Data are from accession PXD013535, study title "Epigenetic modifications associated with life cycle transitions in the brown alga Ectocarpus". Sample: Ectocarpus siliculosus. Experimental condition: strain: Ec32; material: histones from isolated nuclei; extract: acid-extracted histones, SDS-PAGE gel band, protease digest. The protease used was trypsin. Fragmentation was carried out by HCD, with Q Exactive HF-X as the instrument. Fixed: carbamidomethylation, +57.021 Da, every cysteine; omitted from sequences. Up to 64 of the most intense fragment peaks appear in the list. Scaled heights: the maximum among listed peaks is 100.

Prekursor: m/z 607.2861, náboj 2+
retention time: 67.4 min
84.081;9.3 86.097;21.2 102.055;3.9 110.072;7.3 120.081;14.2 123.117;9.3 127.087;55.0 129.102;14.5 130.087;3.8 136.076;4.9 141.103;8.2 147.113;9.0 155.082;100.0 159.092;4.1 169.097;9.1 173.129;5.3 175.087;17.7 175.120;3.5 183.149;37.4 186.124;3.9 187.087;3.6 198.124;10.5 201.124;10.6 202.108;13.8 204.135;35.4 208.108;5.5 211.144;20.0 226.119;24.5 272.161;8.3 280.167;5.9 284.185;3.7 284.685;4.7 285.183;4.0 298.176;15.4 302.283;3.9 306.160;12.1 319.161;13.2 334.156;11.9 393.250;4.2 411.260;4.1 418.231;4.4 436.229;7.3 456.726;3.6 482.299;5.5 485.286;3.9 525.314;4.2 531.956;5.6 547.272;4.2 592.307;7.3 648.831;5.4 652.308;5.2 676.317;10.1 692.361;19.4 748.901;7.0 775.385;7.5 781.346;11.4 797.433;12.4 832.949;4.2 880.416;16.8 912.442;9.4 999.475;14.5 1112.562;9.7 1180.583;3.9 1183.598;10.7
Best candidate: FWVETDGFGR (0.90)
Formula: C57H76N14O16
Calculated monoisotopic mass: 1212.5564 Da
Precursor error: +1.0 ppm
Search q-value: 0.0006
Source protein: Uncharacterized protein (Esi_0149_0035, D7FKV4)
Protein positions: 97-106
Neutral mass: 1212.558 Da
Order not shown by the fragments: F1-W2, T5-D6, G7-G9
Peak assignments: 880.416 = y8, 120.081 = imm. F, 306.160 = a2, 334.156 = b2, 781.346 = y7, 436.229 = y4, 652.308 = y6, 159.092 = imm. W, 102.055 = imm. E, 175.120 = y1
Further peaks fit a co-eluting peptide: GPAPLSLALSHVEEVDGK, charge 3, m/z 606.99; its peaks: 147.113 = y1, 155.082 = b2, 204.135 = y2, 226.119 = b3, 319.161 = y3, 418.231 = y4, 547.272 = y5, 676.317 = y6, 775.385 = y7, 912.442 = y8, 999.475 = y9, 1112.562 = y10, 1183.598 = y11